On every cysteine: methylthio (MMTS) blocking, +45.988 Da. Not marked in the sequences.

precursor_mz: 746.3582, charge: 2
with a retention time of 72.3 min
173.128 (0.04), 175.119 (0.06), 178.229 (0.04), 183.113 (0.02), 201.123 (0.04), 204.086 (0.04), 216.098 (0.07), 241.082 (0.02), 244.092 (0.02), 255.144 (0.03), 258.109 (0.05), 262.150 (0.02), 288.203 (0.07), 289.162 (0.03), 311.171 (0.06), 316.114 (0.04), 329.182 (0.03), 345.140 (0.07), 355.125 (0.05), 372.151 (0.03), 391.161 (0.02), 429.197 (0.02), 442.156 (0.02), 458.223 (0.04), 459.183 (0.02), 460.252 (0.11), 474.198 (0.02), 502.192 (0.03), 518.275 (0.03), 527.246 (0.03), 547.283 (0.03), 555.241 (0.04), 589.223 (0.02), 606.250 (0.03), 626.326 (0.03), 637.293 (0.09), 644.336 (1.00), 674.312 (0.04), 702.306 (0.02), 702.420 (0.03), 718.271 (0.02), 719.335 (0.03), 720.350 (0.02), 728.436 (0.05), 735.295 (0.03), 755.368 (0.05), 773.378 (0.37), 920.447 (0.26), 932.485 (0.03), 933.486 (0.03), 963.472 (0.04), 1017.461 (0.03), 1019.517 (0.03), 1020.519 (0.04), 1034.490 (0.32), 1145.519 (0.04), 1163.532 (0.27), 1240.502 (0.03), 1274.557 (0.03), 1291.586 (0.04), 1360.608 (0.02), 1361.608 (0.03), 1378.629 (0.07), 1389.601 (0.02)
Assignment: ISQENFEPSPTSR
Assignment confidence: 99%
Next best: -
Theoretical neutral mass: 1490.7001 Da; Precursor error: +1.1 ppm; Share of listed intensity explained: 79%; Bond coverage: 11 of 12; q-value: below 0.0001; Taxon: Mus musculus; Observed mass: 1490.702 Da; Order not fixed by the main ion series: P10-T11
Assignments:
175.12  y1+ +R
262.15  y2+ +S
460.25  y4+ +PT
547.28  y5+ +S
644.34  y6+ +P
773.38  y7+ +E
920.45  y8+ +F
1034.49  y9+ +N
1163.53  y10+ +E
1291.59  y11+ +Q
1378.63  y12+ +S
201.12  b2+ +IS
329.18  b3+ +Q
458.22  b4+ +E
719.34  b6+ +NF
626.33  y6-H2O+
755.37  y7-H2O+
1017.46  y9-NH3+
1145.52  y10-H2O+
1274.56  y11-NH3+
637.29  y11-H2O++
1360.61  y12-H2O+
1361.61  y12-NH3+
183.11  b2-H2O+
311.17  b3-H2O+
555.24  b5-NH3+
702.31  b6-NH3+
173.13  a2+
216.10  int(SQ)
244.09  int(EN)
258.11  int(QE)
345.14  int(SQE)
372.15  int(QEN)
391.16  int(ENF)
459.18  int(SQEN)

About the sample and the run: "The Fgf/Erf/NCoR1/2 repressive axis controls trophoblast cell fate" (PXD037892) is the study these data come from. The sample analysed here came from Mus musculus. Sample details: strain: TSGFP trophoblast stem cell line; material: trophoblast stem cells; genotype: Tbl1x-3xFlag overexpression; treatment: PD0325901; dose: 3 µM; extract: anti-FLAG co-immunoprecipitation of nuclear extract, on-bead digest; method: Orbitrap Fusion Lumos. The protease here was trypsin. Fragmentation = HCD.